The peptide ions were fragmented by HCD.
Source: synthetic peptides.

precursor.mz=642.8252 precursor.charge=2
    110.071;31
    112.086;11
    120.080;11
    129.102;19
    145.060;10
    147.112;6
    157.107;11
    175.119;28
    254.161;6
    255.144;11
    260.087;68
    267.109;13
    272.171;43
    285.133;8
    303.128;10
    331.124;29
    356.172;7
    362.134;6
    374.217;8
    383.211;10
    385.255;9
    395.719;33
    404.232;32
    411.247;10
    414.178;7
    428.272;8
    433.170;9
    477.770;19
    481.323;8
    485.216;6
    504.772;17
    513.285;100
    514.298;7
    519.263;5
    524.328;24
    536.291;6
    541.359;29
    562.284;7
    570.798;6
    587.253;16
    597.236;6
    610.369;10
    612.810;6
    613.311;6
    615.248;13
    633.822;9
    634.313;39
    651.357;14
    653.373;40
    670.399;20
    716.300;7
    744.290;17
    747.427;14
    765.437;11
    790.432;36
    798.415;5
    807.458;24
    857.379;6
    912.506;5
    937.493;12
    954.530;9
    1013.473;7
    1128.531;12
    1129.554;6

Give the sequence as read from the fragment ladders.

The neutral mass calculated from the precursor m/z 642.8252 and charge 2+ is 1283.636 Da.

y series, reading in from the C-terminus, initial value water plus a proton (19.018):
y1 175.119: +156.101 = R
y2 272.171: +97.052 = P
y3 428.272: +156.101 = R
y4 541.359: +113.087 = L/I
y5 670.399: +129.040 = E
y6 807.458: +137.059 = H
y7 954.530: +147.072 = F
Intact peptide (MH+) less the final y ion: 330.11 = unidentified residues

b ions, from the N-terminus, starting at a proton (1.007):
b2 145.060: +144.053 = a gap (could be G + S, in either order)
b3 260.087: +115.027 = D
b4 331.124: +71.037 = A
b6 615.248: +284.124 = a gap (could be F + H, in either order)
b7 744.290: +129.042 = E
b8 857.379: +113.089 = L/I
b9 1013.473: +156.094 = R
What remains between the final b ion and the whole peptide (MH+, less water)? 253.16 = a gap (could be P + R, in either order)

Combined: (144.053 Da)DAFHELRPR. These steps give only the mass of each gap. Each L may be isoleucine.

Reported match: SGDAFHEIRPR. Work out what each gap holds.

Gap 144.053 -> SG (144.053)
Peptide mass: 1283.637 Da (calculated).

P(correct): 0.99
Marked peaks: [(175.119, "y1+"), (272.171, "y2+"), (428.272, "y3+"), (541.359, "y4+"), (670.399, "y5+"), (807.458, "y6+"), (404.232, "y6++"), (954.530, "y7+"), (477.770, "y7++"), (513.285, "y8++"), (570.798, "y9++"), (145.060, "b2+"), (260.087, "b3+"), (331.124, "b4+"), (615.248, "b6+"), (744.290, "b7+"), (857.379, "b8+"), (1013.473, "b9+"), (157.107, "y1-H2O+"), (254.161, "y2-H2O+"), (255.144, "y2-NH3+"), (411.247, "y3-NH3+"), (524.328, "y4-NH3+"), (653.373, "y5-NH3+"), (790.432, "y6-NH3+"), (395.719, "y6-NH3++"), (937.493, "y7-NH3+"), (504.772, "y8-NH3++"), (562.284, "y9-NH3++"), (597.236, "b6-H2O+"), (303.128, "a4+"), (587.253, "a6+"), (716.300, "a7+"), (633.822, "precursor-H2O++"), (634.313, "precursor-NH3++"), (267.109, "int. HE"), (285.133, "int. FH"), (356.172, "int. AFH"), (414.178, "int. FHE"), (485.216, "int. AFHE"), (536.291, "int. HEIR"), (110.071, "imm(H)"), (112.086, "imm(R-NH3)"), (120.080, "imm(F)")]